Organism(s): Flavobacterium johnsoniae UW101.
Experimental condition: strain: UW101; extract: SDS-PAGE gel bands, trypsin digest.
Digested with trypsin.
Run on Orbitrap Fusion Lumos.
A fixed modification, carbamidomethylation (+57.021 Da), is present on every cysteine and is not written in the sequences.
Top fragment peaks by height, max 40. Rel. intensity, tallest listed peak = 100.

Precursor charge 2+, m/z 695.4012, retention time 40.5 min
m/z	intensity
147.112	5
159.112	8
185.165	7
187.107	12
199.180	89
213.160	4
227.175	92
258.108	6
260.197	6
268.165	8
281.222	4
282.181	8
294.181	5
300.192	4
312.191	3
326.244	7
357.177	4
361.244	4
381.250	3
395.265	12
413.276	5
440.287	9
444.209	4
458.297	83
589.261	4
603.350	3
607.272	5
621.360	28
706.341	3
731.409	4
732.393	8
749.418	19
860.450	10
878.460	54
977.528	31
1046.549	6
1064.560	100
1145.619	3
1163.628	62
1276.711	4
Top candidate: LLVSVEQYPTLK
How sure: 0.99
Also possible: none close
PTMs: none
Molecular formula: C65H108N14O19
Error: -2.6 ppm
Explained intensity: 96%
Backbone bonds with an ion: 11 of 11
Protein's organism: Flavobacterium johnsoniae
Measured neutral mass: 1388.788 Da
Order not shown by the fragments: none
Fragment assignments: 147.112: y1; 159.112: int(VS-CO); 185.165: int(LV-CO); 187.107: int(VS); 199.180: a2; 213.160: int(LV); 227.175: b2; 258.108: int(EQ); 260.197: y2; 282.181: int(LVS-H2O); 294.181: int(PTL-H2O); 300.192: int(LVS); 312.191: int(PTL); 326.244: b3; 357.177: int(VEQ); 361.244: y3; 395.265: b4-H2O; 413.276: b4; 440.287: y4-H2O; 444.209: int(SVEQ); 458.297: y4; 603.350: y5-H2O; 621.360: y5; 731.409: y6-H2O; 732.393: y6-NH3; 749.418: y6; 860.450: y7-H2O; 878.460: y7; 977.528: y8; 1046.549: y9-H2O; 1064.560: y9; 1145.619: y10-H2O; 1163.628: y10; 1276.711: y11